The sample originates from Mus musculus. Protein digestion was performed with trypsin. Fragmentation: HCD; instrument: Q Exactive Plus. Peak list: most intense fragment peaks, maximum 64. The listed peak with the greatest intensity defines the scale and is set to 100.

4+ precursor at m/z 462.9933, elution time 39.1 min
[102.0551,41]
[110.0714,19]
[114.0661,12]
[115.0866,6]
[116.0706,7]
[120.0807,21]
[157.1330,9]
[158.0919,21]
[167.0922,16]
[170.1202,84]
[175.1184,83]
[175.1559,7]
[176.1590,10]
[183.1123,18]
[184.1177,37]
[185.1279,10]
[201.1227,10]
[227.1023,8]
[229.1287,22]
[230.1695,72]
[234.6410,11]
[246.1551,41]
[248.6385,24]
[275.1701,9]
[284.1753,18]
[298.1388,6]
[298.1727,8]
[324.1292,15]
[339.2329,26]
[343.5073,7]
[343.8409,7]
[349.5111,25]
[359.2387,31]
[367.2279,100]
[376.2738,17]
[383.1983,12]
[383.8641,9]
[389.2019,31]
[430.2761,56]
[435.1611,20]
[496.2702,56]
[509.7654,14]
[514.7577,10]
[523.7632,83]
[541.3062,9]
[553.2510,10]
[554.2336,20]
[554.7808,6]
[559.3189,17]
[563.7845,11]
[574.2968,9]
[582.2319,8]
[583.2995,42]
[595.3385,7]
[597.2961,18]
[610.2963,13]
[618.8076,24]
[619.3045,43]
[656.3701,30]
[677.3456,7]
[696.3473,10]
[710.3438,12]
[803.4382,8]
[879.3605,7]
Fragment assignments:
m/z 102.0551: imm. E
m/z 110.0714: imm. H
m/z 120.0807: imm. F
m/z 157.1330: internal-AL-CO
m/z 158.0919: y1-NH3
m/z 175.1184: y1
m/z 184.1177: b1++
m/z 185.1279: internal-AL
m/z 227.1023: internal-PE
m/z 229.1287: y2-NH3
m/z 230.1695: cleaved tag
m/z 246.1551: y2
m/z 248.6385: b2++
m/z 298.1388: internal-PEA
m/z 298.1727: b3++
m/z 324.1292: internal-EH[+57.0215]
m/z 339.2329: a1
m/z 349.5111: b6+++
m/z 359.2387: y3
m/z 367.2279: b1
m/z 430.2761: y4
m/z 496.2702: b2
m/z 514.7577: b6-H2O++
m/z 523.7632: b6++
m/z 541.3062: y5-H2O
m/z 554.7808: y9-H2O++
m/z 559.3189: y5
m/z 563.7845: y9++
m/z 595.3385: b3
m/z 597.2961: b7++
m/z 618.8076: y10-H2O++
m/z 619.3045: y10-NH3++
m/z 656.3701: y6
m/z 677.3456: y11++
m/z 710.3438: b9++
m/z 803.4382: y7
Possible sequences: {"[+229.1629]-HEVQEH[+57.0215]FPEALAR": "likely"}